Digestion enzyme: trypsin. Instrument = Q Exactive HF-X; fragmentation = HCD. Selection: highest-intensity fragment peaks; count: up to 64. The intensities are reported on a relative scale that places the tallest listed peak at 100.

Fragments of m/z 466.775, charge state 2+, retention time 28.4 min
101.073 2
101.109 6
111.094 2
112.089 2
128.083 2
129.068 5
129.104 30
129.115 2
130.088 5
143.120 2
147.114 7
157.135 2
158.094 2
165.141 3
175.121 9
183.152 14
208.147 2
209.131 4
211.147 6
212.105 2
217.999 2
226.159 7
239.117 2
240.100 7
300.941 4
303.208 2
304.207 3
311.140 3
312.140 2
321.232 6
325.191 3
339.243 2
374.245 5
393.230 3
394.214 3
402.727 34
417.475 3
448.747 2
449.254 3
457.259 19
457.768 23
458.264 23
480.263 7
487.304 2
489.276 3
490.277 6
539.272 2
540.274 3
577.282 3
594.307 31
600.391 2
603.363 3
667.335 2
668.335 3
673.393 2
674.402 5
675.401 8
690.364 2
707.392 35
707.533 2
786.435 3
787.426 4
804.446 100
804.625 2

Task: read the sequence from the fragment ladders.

For precursor m/z 466.775 and charge 2+: neutral mass 931.535 Da.

y ladder (C-terminus first), start = water + proton (19.018):
y1 175.121: +156.103 = R
y3 393.230: +218.109 = possibly A + F
y4 480.263: +87.033 = S
y5 594.307: +114.044 = N
y6 707.392: +113.085 = L/I
y7 804.446: +97.054 = P
The gap from the last y ion to the whole peptide (MH+) is 128.10, which corresponds to K

In the b series, reading runs from the N-terminus and begins at a proton (1.007):
b2 226.159: +225.152 = possibly K + P
b3 339.243: +113.084 = L/I

From these steps alone: KPLNS<218.109>R. L stands for leucine or isoleucine, which have the same mass.

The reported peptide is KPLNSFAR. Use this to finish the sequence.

Gap 218.109 -> FA (218.106)
Calculated mass 931.524 Da; observed 931.535 Da.

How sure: 0.99
Peak labels:
175.121 → y1+ +R
393.230 → y3+ +FA
480.263 → y4+ +S
594.307 → y5+ +N
707.392 → y6+ +L
804.446 → y7+ +P
402.727 → y7++
226.159 → b2+ +KP
339.243 → b3+ +L
158.094 → y1-NH3+
577.282 → y5-NH3+
690.364 → y6-NH3+
786.435 → y7-H2O+
787.426 → y7-NH3+
394.214 → y7-NH3++
208.147 → b2-H2O+
209.131 → b2-NH3+
321.232 → b3-H2O+
101.109 → a1+
457.768 → prec-H2O++
458.264 → prec-NH3++
183.152 → int. PL-CO
211.147 → int. PL
325.191 → int. PLN
112.089 → immonium R-NH3
129.115 → immonium R
Apparently also in the isolation window: QQAIDAGVK (2+), giving y1+ 147.114, y3+ 303.208, y4+ 374.245, y5+ 489.276, y7+ 673.393